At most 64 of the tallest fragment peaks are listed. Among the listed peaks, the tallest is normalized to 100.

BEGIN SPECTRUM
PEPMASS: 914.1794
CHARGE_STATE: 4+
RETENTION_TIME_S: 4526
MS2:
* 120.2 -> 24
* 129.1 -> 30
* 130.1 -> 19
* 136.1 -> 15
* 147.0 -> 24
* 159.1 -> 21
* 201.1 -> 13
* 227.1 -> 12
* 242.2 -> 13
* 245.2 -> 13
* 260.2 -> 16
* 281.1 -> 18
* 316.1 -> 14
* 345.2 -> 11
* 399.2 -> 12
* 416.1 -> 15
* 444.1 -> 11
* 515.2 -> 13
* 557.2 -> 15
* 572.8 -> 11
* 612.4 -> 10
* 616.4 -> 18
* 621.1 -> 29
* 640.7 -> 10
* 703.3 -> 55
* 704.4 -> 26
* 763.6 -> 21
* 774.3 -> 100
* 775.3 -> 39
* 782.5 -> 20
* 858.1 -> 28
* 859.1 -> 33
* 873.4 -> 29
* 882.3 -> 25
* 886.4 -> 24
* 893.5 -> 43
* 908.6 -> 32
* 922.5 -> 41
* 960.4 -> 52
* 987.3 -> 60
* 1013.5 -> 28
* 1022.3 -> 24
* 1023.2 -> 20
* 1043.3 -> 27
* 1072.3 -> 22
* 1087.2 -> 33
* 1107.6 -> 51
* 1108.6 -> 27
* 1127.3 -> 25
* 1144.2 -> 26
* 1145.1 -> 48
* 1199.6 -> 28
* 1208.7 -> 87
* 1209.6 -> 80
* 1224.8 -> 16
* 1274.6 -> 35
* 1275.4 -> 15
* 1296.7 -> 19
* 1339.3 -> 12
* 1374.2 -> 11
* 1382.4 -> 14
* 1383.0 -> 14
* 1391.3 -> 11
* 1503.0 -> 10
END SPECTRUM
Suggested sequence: IADKELTDRNWDQEEEAEDAGMFSVASQEVLK
Estimated probability: 0.99
Modified residues: none | Precursor error: +1.3 ppm | Bond coverage: 16 of 31 | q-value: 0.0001 | Protein: Nuclear pore complex protein Nup50 (nup50.S, Q6DCU3) | Taxon: Xenopus laevis | Precursor neutral mass: 3652.688 Da | Order not shown by the fragments: I1-E5, L6-D8, R9-E14, D19-G21, Q28-V30
Assignments: 147.0 = y1+, 260.2 = y2+, 616.4 = y5+, 703.3 = y6+, 774.3 = y7+, 873.4 = y8+, 960.4 = y9+, 1107.6 = y10+, 557.2 = b5+, 886.4 = b8+, 858.1 = b14++, 922.5 = b15++, 987.3 = b16++, 1022.3 = b17++, 1087.2 = b18++, 1208.7 = b21++, 1391.3 = b24++, 129.1 = y1-H2O+, 242.2 = y2-H2O+, 1199.6 = b21-H2O++, 1013.5 = b17-H2O++ or b27+++, 120.2 = immonium F, 159.1 = immonium W, 704.4 = y6+ M+1, 775.3 = y7+ M+1, 1108.6 = y10+ M+1

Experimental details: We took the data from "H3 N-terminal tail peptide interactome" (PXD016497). The sample was sourced from Xenopus laevis. The sample: material: egg extract; extract: biotinylated H3.3 N-terminal tail peptide pull-down, streptavidin beads. The peptides come from proteins digested with trypsin. These are HCD spectra acquired on Orbitrap Fusion. Expect fragment mass errors of up to 0.5 m/z.